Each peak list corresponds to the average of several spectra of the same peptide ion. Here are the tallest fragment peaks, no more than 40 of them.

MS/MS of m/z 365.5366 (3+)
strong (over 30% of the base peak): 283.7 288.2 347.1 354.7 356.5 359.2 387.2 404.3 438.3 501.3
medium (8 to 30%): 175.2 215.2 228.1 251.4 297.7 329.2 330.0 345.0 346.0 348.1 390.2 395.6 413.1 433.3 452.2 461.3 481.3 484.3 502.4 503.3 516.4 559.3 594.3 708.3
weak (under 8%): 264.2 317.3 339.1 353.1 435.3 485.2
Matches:
1) VHEDINVIR: very high
Modifications: none; Chemical formula: C47H79N15O15; Explained intensity: 48%; Organism: Schizosaccharomyces pombe; Stretches of unproven order: V1-D4
What each peak is:
y1	175.2
y4++	251.4
y2	288.2
b5++	297.7
b6++	354.7
y3	387.2
b7++	404.3
b4	481.3
y4-NH3	484.3
y4-NH3 iso1	485.2
y4	501.3
y4 iso1	502.4
b5	594.3
b6	708.3

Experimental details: The sample material stems from Schizosaccharomyces pombe. Dissociation method: CID. MS2 resolution: low (0.5 m/z tolerance).